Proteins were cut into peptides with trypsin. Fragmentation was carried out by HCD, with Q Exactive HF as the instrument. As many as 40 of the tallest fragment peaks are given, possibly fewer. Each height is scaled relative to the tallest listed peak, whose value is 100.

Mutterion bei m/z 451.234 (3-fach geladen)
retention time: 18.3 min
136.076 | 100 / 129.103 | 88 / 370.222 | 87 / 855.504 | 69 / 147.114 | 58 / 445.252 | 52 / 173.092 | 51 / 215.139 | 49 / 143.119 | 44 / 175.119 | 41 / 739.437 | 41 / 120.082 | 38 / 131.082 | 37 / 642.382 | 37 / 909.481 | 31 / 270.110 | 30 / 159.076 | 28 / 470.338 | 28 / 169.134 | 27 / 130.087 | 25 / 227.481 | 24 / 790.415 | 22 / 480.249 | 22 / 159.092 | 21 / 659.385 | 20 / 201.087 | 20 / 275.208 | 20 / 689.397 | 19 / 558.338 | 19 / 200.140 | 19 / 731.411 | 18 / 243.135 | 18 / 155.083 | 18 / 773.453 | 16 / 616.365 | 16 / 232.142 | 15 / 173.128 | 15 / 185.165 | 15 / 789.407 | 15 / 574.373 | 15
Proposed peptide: LEAEGYDWIKK
Confidence: confident, 99%
Could also be: none close
Modifications: none | Theoretical neutral mass: 1350.6820 Da | Explained intensity: 33% | Bond coverage: 6 of 10 | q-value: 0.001
Interpreted peaks:
ion	m/z
y1	147.114
y2	275.208
y4	574.373
y5	689.397
y7	909.481
b2	243.135
y1-18	129.103
y1-17	130.087
a2	215.139
imm Y	136.076
imm W	159.092